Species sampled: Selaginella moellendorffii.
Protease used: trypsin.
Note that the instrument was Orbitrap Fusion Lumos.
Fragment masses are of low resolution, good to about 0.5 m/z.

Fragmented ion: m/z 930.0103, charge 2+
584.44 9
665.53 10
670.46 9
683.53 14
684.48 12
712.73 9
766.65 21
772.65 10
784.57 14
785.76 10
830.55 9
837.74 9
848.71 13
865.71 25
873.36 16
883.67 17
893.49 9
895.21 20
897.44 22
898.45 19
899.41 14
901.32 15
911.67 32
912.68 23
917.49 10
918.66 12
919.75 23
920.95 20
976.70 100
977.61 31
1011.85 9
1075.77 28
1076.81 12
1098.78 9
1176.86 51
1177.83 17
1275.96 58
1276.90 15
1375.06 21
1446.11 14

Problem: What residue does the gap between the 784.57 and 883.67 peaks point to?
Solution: They sit 99.10 apart, and that matches valine (V) (residue mass 99.07).

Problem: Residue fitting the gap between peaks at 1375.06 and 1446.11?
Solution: Peak-to-peak difference 71.05; matches alanine (A), residue mass 71.04.

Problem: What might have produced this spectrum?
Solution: LSGGVAVVTVGAQTETELK (very high, 99%)

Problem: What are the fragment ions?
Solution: y7 = 848.71 | y8 = 919.75 | y9 = 976.70 | y10 = 1075.77 | y11 = 1176.86 | y12 = 1275.96 | y13 = 1375.06 | y14 = 1446.11 | b7 = 584.44 | b8 = 683.53 | b9 = 784.57 | b10 = 883.67 | b12 = 1011.85 | b9-H2O = 766.65 | b10-H2O = 865.71 | y9 iso1 = 977.61 | y10 iso1 = 1076.81 | y11 iso1 = 1177.83 | y12 iso1 = 1276.90

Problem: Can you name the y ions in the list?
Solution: y7, y8, y9, y10, y11, y12, y13 and y14.